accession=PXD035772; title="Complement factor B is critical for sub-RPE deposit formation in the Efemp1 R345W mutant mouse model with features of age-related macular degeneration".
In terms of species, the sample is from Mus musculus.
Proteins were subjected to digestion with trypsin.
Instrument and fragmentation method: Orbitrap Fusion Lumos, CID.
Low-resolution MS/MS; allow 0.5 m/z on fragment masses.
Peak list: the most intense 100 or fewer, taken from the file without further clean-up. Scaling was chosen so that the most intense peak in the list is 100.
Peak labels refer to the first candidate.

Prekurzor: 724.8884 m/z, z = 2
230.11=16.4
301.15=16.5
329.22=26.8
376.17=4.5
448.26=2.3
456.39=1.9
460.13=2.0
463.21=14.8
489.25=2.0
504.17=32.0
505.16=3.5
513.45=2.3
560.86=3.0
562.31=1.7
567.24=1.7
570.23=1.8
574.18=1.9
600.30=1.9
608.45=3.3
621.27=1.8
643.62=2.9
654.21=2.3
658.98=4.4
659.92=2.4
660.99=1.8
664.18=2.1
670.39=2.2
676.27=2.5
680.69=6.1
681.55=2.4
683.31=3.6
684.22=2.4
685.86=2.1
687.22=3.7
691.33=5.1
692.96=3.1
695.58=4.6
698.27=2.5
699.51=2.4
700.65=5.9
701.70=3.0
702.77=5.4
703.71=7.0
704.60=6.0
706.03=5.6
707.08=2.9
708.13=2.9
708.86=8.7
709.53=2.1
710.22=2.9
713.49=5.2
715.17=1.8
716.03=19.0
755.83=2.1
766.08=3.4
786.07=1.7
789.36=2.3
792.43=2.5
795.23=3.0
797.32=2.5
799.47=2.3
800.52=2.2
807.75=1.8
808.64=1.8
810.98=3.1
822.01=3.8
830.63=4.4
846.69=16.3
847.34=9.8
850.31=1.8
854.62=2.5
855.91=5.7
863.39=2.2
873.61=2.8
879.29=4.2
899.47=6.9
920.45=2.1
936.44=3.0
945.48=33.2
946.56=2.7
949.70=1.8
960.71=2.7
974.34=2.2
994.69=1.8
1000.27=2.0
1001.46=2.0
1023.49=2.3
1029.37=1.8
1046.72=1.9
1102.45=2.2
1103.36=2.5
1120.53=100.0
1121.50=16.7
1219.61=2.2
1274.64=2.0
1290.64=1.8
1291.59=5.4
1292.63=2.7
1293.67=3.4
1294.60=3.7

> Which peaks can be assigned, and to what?
y(4): 504.17
y(7) +LFD: 879.29
y(8) +G: 936.44
y(9) +S: 1023.49
y(10) +P: 1120.53
b(1) +(tmt)-V: 329.22
b(3) +PS: 513.45
b(5) +GL: 683.31
b(6) +F: 830.63
b(7) +D: 945.48
b(10) +TNN: 1274.64
y(10)-18: 1102.45
a(1): 301.15
p-18(2+): 716.03
y(4) isotope: 505.16
b(7) isotope: 946.56
y(10) isotope: 1121.50

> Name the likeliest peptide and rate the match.
1) (tmt)-VPSGLFDTNNR - almost certain

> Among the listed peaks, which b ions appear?
b1, b3, b5, b6, b7 and b10.

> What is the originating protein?
DENN domain-containing protein 4C (Dennd4c, A6H8H2), residues 985 to 995.

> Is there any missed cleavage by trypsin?
Missed cleavages: none.

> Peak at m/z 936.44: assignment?
The ion observed at m/z 936.44 is y(8). It represents the last 8 residues (GLFDTNNR), charge 1+.